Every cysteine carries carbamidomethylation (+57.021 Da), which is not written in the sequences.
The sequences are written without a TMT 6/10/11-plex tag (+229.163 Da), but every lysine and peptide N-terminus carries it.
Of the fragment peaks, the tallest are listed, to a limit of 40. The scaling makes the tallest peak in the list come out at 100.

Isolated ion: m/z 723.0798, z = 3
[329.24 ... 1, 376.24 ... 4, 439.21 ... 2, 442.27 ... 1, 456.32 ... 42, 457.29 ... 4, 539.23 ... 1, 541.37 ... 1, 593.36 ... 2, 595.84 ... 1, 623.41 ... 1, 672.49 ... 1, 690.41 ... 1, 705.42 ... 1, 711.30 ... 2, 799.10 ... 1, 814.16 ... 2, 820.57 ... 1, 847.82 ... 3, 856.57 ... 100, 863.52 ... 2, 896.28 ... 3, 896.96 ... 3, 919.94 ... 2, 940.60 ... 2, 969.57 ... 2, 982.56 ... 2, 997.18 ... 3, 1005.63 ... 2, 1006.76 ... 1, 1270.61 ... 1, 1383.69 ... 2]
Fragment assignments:
y4	456.32
y9	982.56
y17(2+)	919.94
b1 +V	329.24
b2 +I	442.27
b3 +V	541.37
b9(2+)	593.36
b14(2+)	856.57
b16(2+) +PA	940.60
b17(2+) +L	997.18
y4 isotope	457.29
Peptide matches:
#1 VIVMAATNRPNSIDPALR (confidence 0.99)
Chemical formula: C91[13C]4H164N27[15N]O27S; Calculated monoisotopic mass: 2166.2146 Da; Precursor error: +1.4 ppm; Explained intensity: 81%; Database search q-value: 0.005; Protein: Transitional endoplasmic reticulum ATPase (VCP, P55072); Residues: 341-358; Organism: Homo sapiens; Peptide ends: one end was not made by the enzyme

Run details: Biological source: Homo sapiens. The sample: run type: fraction series; strain: Jurkat; material: cells; health: T-cell acute lymphoblastic leukemia cell line; time: 4 hours; tmt channels: vehicle (DMSO) x3, ALV1 1 µM, ALV2 1 µM; fraction: 6. enzyme=trypsin. Which instrument and fragmentation? Orbitrap Fusion Lumos and CID. Expect fragment mass errors of up to 0.5 m/z.